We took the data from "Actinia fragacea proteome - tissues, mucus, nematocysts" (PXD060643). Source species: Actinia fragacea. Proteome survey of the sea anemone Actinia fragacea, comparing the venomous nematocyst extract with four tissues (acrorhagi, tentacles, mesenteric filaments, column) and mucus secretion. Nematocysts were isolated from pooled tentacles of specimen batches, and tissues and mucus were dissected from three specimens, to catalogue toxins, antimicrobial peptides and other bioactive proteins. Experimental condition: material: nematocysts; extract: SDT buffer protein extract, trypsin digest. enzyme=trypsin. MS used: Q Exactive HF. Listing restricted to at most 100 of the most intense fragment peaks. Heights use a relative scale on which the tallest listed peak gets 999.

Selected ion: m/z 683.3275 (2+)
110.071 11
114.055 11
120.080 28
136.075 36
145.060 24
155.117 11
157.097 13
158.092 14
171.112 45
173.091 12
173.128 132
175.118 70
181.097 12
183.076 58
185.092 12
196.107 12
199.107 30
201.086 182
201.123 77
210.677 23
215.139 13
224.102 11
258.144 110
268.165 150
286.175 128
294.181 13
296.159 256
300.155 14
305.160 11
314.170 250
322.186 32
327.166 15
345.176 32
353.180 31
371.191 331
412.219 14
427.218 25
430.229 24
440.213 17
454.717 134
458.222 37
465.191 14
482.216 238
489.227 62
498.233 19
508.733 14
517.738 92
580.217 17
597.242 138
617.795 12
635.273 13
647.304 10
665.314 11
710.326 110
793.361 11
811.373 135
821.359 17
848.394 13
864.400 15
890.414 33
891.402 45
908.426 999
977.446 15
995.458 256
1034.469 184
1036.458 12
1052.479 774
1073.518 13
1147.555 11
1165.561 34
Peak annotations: b(1) = 114.055, immonium F = 120.080, int GS = 145.060, int SP-CO = 157.097, y(1)-NH3 = 158.092, int LG = 171.112, a(2) = 173.091, int SL-CO = 173.128, y(1) = 175.118, int PT-H2O = 181.097, b(2)-H2O = 183.076, int SP = 185.092, int PT = 199.107, b(2) = 201.086, int SL = 201.123, int TL = 215.139, int SLG = 258.144, a(3) = 286.175, b(3)-H2O = 296.159, y(2)-NH3 = 305.160, b(3) = 314.170, y(2) = 322.186, int SLGS = 345.176, b(4)-H2O = 353.180, b(4) = 371.191, int PTLD = 427.218, a(5) = 430.229, b(5)-H2O = 440.213, y(7)²⁺ = 454.717, b(5) = 458.222, y(3)-NH3 = 465.191, y(3) = 482.216, y(8)-H2O²⁺ = 489.227, y(8)²⁺ = 498.233, y(9)-H2O²⁺ = 517.738, y(4)-NH3 = 580.217, y(4) = 597.242, y(11)-H2O²⁺ = 617.795, y(5) = 710.326, y(6)-H2O = 793.361, y(6) = 811.373, y(7)-H2O = 890.414, y(7)-NH3 = 891.402, y(7) = 908.426, y(8)-H2O = 977.446, y(8) = 995.458, y(9)-H2O = 1034.469, y(9) = 1052.479, y(10)-H2O = 1147.555, y(10) = 1165.561
Best match: [Acetyl]-ASLGSPTLDC[Carbamidomethyl]FR
Match probability: 99%
Calculated mass: 1364.6395 Da
Precursor mass error: +0.7 ppm
Bond coverage: 11 of 11
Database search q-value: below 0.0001
Measured neutral mass: 1364.640 Da
Residues the ladder does not order: none